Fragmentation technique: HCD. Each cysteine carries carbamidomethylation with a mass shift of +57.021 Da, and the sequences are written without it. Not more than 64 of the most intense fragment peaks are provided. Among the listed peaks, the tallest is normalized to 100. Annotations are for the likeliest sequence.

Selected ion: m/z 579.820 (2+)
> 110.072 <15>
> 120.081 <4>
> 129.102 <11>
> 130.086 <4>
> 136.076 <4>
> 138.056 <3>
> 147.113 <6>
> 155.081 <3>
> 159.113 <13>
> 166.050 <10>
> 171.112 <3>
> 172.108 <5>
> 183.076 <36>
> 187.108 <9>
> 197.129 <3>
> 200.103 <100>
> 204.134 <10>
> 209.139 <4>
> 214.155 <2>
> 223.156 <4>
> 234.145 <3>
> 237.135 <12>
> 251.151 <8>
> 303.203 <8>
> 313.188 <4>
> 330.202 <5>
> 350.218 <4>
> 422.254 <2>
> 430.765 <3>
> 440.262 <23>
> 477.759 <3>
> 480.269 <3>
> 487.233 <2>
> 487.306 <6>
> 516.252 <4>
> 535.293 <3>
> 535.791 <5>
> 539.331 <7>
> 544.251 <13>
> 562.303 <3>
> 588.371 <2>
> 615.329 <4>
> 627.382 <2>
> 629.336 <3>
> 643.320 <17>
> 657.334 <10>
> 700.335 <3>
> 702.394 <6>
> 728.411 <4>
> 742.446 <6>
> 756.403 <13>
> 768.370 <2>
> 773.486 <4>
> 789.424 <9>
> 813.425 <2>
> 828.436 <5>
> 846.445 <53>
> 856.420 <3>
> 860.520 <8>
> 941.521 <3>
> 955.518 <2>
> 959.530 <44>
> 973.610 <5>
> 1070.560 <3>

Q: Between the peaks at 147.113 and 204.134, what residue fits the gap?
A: The peaks are 57.021 apart, matching glycine (G) with residue mass 57.021.

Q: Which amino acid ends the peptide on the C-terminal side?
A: Residue: lysine (K).

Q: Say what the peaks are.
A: y1 +K (147.113) | y2 +G (204.134) | y3 +V (303.203) | y4 +H (440.262) | y5 +V (539.331) | y6 +Y (702.394) | y7 +S (789.424) | y8 +G (846.445) | y9 +I (959.530) | y9²⁺ (480.269) | b2 +AQ (200.103) | b3 +I (313.188) | y1-H2O (129.102) | y1-NH3 (130.086) | y2-NH3 (187.108) | y4-H2O (422.254) | y8-H2O (828.436) | y9-H2O (941.521) | y10-NH3 (1070.560) | y10-H2O²⁺ (535.293) | y10-NH3²⁺ (535.791) | b2-NH3 (183.076) | a2 (172.108) | int IG (171.112) | int VH-CO (209.139) | int VH (237.135) | int SYVH (487.233) | immonium H (110.072) | immonium Y (136.076)

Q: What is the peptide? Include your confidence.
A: AQIGSYVHVGK (very high, 99%)

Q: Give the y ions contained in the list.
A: y1, y2, y3, y4, y5, y6, y7, y8 and y9.

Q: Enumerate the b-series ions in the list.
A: b2 and b3.

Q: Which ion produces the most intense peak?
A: The ion b2 accounts for m/z 200.103: the first 2 residues (AQ), charge 1+.